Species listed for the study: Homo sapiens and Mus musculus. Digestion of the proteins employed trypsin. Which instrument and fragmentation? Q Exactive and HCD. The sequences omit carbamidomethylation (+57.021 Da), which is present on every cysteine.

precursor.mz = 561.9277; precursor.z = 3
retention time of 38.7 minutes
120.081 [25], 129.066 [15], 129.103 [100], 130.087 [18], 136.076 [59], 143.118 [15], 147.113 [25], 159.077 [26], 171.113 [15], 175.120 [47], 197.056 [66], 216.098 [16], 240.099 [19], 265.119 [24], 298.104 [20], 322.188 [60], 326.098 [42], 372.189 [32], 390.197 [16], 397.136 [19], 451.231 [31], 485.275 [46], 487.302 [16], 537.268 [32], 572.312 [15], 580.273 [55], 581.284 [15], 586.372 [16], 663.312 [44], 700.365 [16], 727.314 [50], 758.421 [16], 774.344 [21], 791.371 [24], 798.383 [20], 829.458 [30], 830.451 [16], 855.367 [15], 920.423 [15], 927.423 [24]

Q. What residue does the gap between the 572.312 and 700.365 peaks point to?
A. The step is 128.053; glutamine (Q) has residue mass 128.059 and matches it.

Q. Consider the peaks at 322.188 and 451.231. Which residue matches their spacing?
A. Taking the difference yields 129.043, in agreement with glutamate (E), residue mass 129.043.

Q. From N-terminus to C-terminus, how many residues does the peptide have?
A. The peptide is 14 residues long.

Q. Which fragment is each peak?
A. 175.12 -> y1 | 322.19 -> y2 | 451.23 -> y3 | 580.27 -> y4 | 727.31 -> y5 | 855.37 -> y6 | 372.19 -> b4 | 485.28 -> b5 | 572.31 -> b6 | 700.37 -> b7 | 663.31 -> y5-64 | 791.37 -> y6-64 | 159.08 -> a2 | 120.08 -> imm(F)

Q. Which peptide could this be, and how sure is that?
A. DAKGISQEQM[Oxidation]Q[Deamidated]EFR (near certain)

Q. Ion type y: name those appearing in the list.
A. y1, y2, y3, y4, y5 and y6.